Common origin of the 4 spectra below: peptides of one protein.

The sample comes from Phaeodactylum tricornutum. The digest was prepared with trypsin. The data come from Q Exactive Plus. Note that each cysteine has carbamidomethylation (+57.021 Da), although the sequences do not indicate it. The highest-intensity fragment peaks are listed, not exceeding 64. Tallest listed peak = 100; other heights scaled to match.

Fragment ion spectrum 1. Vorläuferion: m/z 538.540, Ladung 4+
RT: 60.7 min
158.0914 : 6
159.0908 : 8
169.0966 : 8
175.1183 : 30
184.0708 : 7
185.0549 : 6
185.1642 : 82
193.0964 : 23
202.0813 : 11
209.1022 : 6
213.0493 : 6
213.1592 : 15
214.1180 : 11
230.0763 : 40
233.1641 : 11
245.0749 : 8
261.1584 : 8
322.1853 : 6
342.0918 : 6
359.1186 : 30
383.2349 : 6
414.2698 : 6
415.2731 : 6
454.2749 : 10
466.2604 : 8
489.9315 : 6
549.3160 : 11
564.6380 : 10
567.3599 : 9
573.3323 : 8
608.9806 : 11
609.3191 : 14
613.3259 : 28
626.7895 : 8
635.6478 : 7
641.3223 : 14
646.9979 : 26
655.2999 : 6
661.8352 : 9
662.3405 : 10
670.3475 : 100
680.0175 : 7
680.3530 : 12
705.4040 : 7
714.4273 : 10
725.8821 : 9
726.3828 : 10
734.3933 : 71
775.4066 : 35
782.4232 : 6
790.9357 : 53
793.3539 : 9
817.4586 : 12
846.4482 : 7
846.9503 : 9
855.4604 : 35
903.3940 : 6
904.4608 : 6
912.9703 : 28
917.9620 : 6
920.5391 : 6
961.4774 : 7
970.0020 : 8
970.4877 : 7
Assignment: LVNDELKNFFRPEFLNR
Reliability: 0.99
Interpreted peaks: 158.0914 -> y1-NH3, 175.1183 -> y1, 185.1642 -> a2, 202.0813 -> int(ND-CO), 213.1592 -> b2, 214.1180 -> int(VN), 230.0763 -> int(ND), 233.1641 -> int(FL-CO), 245.0749 -> int(DE), 261.1584 -> int(FL), 359.1186 -> int(NDE), 466.2604 -> y7^2+, 489.9315 -> y11^3+, 549.3160 -> y4, 608.9806 -> y14^3+, 609.3191 -> y14^3+ isotope, 613.3259 -> y9^2+, 646.9979 -> y15^3+, 661.8352 -> y10-NH3^2+, 662.3405 -> y10-NH3^2+ isotope, 670.3475 -> y10^2+, 680.0175 -> y16^3+, 680.3530 -> b11-NH3^2+, 725.8821 -> y11-NH3^2+, 726.3828 -> y11-NH3^2+ isotope, 734.3933 -> y11^2+, 775.4066 -> y6, 782.4232 -> y12-NH3^2+, 790.9357 -> y12^2+, 846.4482 -> y13-H2O^2+, 846.9503 -> y13-NH3^2+, 855.4604 -> y13^2+, 904.4608 -> y14-NH3^2+, 912.9703 -> y14^2+, 961.4774 -> y15-NH3^2+

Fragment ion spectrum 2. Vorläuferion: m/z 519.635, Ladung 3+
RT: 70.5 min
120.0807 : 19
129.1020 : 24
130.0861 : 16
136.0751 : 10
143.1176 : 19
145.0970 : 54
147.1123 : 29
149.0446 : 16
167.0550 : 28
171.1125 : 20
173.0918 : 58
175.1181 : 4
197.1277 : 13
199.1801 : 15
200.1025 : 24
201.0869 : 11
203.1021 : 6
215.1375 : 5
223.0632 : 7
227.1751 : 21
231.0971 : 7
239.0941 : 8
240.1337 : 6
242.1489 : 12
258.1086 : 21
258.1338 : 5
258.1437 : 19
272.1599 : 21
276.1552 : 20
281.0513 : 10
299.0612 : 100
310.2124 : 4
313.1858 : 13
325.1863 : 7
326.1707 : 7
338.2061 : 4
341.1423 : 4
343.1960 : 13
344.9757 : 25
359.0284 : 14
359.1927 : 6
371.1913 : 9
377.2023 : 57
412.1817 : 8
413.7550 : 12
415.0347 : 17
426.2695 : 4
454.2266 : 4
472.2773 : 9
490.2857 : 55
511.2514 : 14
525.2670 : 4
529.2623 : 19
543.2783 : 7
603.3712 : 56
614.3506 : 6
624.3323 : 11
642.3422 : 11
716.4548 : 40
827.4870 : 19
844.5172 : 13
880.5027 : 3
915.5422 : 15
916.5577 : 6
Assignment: TAVAEGLAQLILTEK
Reliability: 0.99
Interpreted peaks: 129.1020 -> y1-H2O, 130.0861 -> y1-NH3, 143.1176 -> int(AV-CO), 145.0970 -> a2, 147.1123 -> y1, 171.1125 -> int(AV), 173.0918 -> b2, 197.1277 -> int(LT-H2O), 199.1801 -> int(LI-CO), 200.1025 -> int(AQ), 201.0869 -> int(AE), 203.1021 -> int(TE-CO), 215.1375 -> int(LT), 227.1751 -> int(LI), 231.0971 -> int(TE), 242.1489 -> int(QL), 258.1086 -> int(AEG), 258.1437 -> y2-H2O, 272.1599 -> b3, 276.1552 -> y2, 313.1858 -> int(LAQ), 325.1863 -> b4-H2O, 343.1960 -> b4, 359.1927 -> y3-H2O, 371.1913 -> int(AVAE), 377.2023 -> y3, 413.7550 -> y7-H2O^2+, 426.2695 -> int(LAQL), 454.2266 -> b5-H2O, 472.2773 -> y4-H2O, 490.2857 -> y4, 511.2514 -> b6-H2O, 529.2623 -> b6, 603.3712 -> y5, 614.3506 -> a7, 624.3323 -> b7-H2O, 642.3422 -> b7, 716.4548 -> y6, 827.4870 -> y7-NH3, 844.5172 -> y7, 915.5422 -> y8

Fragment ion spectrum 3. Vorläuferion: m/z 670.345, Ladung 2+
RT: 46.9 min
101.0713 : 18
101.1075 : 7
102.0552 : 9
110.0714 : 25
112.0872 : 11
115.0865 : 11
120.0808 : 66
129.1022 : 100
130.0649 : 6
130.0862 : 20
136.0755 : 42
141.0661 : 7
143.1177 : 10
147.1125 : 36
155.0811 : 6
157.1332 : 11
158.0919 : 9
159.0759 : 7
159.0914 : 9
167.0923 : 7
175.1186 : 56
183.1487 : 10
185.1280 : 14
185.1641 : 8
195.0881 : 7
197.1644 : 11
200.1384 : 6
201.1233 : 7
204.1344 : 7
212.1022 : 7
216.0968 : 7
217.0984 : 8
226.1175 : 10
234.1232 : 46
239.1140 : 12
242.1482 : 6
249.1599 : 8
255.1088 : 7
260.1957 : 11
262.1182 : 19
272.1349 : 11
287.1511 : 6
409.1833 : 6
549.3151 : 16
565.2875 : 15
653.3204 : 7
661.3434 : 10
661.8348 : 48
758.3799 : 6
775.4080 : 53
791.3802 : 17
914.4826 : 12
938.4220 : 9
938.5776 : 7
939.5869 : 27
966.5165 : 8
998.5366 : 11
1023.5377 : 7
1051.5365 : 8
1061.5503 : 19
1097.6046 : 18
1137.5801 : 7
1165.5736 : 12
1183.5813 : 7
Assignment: NFFRPEFLNR
Reliability: 0.90
Interpreted peaks: 102.0552 -> immonium E, 112.0872 -> immonium R-NH3, 120.0808 -> immonium F, 158.0919 -> y1-NH3, 175.1186 -> y1, 234.1232 -> a2, 262.1182 -> b2, 272.1349 -> y2-NH3, 409.1833 -> b3, 549.3151 -> y4, 565.2875 -> b4, 661.3434 -> p-H2O^2+, 661.8348 -> p-NH3^2+, 758.3799 -> y6-NH3, 775.4080 -> y6, 791.3802 -> b6, 914.4826 -> y7-NH3, 1023.5377 -> a8, 1051.5365 -> b8, 1061.5503 -> y8-NH3, 1137.5801 -> a9, 1165.5736 -> b9

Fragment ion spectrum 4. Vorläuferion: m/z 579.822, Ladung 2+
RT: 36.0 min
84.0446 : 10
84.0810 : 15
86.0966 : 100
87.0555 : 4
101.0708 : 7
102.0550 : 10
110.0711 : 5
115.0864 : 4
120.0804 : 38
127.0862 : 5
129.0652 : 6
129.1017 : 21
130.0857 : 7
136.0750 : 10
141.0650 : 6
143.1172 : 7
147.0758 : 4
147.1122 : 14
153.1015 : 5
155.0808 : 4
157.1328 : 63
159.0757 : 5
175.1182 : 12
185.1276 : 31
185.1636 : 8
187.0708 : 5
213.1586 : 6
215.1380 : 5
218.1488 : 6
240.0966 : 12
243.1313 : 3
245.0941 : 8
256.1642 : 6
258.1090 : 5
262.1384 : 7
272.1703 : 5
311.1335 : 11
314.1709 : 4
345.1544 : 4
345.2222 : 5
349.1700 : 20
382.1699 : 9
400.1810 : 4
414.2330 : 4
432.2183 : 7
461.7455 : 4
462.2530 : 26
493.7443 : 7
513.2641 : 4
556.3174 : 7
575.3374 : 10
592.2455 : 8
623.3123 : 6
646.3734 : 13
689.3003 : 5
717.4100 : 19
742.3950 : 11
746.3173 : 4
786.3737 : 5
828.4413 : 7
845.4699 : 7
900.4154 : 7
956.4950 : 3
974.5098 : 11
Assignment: ALEQAAILSDK
Reliability: 0.99
Interpreted peaks: 84.0446 -> immonium E-H2O, 84.0810 -> immonium K-NH3, 86.0966 -> immonium L/I, 101.0708 -> immonium Q, 102.0550 -> immonium E, 129.1017 -> y1-H2O, 130.0857 -> y1-NH3, 147.1122 -> y1, 157.1328 -> a2, 185.1276 -> b2, 215.1380 -> int(LE-CO), 240.0966 -> int(EQ-H2O), 243.1313 -> int(LE), 256.1642 -> int(AAI), 258.1090 -> int(EQ), 262.1384 -> y2, 314.1709 -> b3, 349.1700 -> y3, 400.1810 -> int(EQAA), 414.2330 -> y8-H2O^2+, 462.2530 -> y4, 513.2641 -> b5, 575.3374 -> y5, 646.3734 -> y6, 717.4100 -> y7, 828.4413 -> y8-NH3, 845.4699 -> y8, 956.4950 -> y9-H2O, 974.5098 -> y9

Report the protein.
ATP-dependent clp protease ATP-binding subunit (clpC, A0A6B9XNB8).

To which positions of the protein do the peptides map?
TAVAEGLAQLILTEK (225-239), ALEQAAILSDK (380-390), LVNDELKNFFRPEFLNR (726-742), NFFRPEFLNR (733-742).

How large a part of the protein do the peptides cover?
43 of 926 residues (5%).